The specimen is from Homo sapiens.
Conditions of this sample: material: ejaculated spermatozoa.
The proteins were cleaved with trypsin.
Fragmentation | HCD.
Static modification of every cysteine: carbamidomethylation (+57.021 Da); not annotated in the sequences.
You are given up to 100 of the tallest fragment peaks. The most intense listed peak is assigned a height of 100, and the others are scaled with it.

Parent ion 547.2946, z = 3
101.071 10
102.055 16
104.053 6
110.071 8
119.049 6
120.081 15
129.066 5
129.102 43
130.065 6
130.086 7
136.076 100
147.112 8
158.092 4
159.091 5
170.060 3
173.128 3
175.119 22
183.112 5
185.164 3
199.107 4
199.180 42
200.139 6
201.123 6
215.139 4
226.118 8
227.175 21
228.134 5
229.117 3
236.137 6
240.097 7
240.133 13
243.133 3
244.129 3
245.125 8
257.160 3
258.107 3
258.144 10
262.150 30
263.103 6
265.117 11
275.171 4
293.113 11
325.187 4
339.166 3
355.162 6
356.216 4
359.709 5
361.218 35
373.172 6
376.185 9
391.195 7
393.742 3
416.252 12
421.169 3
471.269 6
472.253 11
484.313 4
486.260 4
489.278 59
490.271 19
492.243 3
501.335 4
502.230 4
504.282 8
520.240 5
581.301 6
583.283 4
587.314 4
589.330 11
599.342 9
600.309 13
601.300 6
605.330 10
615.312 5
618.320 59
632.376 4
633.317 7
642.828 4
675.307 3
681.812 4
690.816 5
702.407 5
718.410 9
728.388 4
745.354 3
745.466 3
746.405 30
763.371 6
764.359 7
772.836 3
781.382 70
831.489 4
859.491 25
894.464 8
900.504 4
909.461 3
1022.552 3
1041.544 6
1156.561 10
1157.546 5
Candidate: LLEKDFIYEQVSR - 99%
Theoretical neutral mass: 1638.8617 Da; Precursor error: +0.2 ppm; Explained intensity: 72%; Protein: Coiled-coil domain-containing protein 146 (CCDC146, Q8IYE0); Residues: 771-783; Protein's organism: Homo sapiens
Assignments:
ion	m/z
y1+	175.12
y2+	262.15
y3+	361.22
y4+	489.28
y5+	618.32
y6+	781.38
y6++	391.20
y7+	894.46
y9+	1156.56
y10++	642.83
b2+	227.18
b3+	356.22
b4+	484.31
b5+	599.34
b6+	746.41
b7+	859.49
b8+	1022.55
y1-NH3+	158.09
y2-NH3+	245.13
y4-H2O+	471.27
y4-NH3+	472.25
y4-H2O++	236.14
y5-H2O+	600.31
y6-H2O+	763.37
y6-NH3+	764.36
a2+	199.18
a6+	718.41
int(QV-CO)	200.14
int(LE-CO)	215.14
int(QV)	228.13
int(EQ-H2O)	240.10
int(EK-H2O)	240.13
int(LE)	243.13
int(KD)	244.13
int(EQ)	258.11
int(EK)	258.14
int(DF)	263.10
int(YE-CO)	265.12
int(YE)	293.11
int(EKD-H2O)	355.16
int(EKD)	373.17
int(DFI)	376.19
int(YEQ)	421.17
int(KDFI)	504.28
int(EKDF)	520.24
imm. Q	101.07
imm. E	102.06
imm. F	120.08
imm. Y	136.08